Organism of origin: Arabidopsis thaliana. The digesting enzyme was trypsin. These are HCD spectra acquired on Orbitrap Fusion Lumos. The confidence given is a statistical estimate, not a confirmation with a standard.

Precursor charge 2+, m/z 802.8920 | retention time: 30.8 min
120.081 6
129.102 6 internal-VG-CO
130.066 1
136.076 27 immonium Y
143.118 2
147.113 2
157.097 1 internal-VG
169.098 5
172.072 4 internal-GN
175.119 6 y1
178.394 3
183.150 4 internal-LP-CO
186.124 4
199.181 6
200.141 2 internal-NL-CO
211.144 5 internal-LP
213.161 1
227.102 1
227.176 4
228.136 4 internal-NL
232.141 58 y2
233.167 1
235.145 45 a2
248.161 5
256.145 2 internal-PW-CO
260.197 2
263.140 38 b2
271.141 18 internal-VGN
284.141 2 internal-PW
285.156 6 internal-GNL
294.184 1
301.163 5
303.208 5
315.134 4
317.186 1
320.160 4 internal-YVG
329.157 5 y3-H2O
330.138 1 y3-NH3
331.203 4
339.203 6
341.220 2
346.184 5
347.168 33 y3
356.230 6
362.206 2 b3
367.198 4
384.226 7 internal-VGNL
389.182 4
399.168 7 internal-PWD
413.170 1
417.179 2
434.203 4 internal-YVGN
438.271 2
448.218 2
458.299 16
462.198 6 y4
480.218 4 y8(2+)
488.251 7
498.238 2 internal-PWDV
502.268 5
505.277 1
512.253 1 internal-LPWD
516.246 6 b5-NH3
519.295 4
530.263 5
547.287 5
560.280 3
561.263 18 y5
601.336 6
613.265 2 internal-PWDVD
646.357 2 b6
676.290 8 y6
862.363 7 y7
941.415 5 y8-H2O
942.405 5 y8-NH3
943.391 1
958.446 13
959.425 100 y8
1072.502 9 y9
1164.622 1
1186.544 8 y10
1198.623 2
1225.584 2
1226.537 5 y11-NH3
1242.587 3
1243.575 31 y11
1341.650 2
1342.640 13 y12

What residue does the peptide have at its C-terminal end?
Arginine, i.e. R.

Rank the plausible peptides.
1. VYVGNLPWDVDN(+0.98)GR | 0.99

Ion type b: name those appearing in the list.
b2, b3 and b6.